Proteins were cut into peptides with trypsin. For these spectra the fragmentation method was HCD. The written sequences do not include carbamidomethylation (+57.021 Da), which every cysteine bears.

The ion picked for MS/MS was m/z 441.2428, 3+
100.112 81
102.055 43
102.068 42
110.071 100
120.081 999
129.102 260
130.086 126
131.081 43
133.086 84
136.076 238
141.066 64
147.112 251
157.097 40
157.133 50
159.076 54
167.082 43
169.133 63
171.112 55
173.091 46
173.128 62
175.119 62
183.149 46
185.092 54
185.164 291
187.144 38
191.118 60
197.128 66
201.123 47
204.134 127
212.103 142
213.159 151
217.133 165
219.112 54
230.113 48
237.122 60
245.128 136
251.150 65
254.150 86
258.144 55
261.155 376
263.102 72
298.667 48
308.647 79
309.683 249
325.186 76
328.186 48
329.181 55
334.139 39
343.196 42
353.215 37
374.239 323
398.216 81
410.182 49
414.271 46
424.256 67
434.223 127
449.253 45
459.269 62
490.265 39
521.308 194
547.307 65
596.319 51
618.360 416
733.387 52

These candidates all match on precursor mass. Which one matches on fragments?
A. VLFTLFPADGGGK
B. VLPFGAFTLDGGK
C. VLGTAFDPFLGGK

C
For the b and y ions, the match counts are 5 for A, 5 for B and 10 for C.

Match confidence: 0.99
Interpreted peaks: 120.081 [imm(F)], 129.102 [y1-H2O], 130.086 [y1-NH3], 131.081 [y3^2+], 141.066 [int(GT-H2O)], 147.112 [y1], 159.076 [int(GT)], 171.112 [int(LG)], 173.091 [int(TA)], 185.164 [a2], 191.118 [int(AF-CO)], 204.134 [y2], 212.103 [int(GTA-H2O)], 213.159 [b2], 217.133 [int(PF-CO)], 219.112 [int(AF)], 230.113 [int(GTA)], 245.128 [int(PF)], 261.155 [y3], 263.102 [int(FD)], 309.683 [y6^2+], 334.139 [int(AFD)], 343.196 [int(LGTA)], 353.215 [b4-H2O], 374.239 [y4], 424.256 [b5-H2O], 521.308 [y5], 618.360 [y6], 733.387 [y7]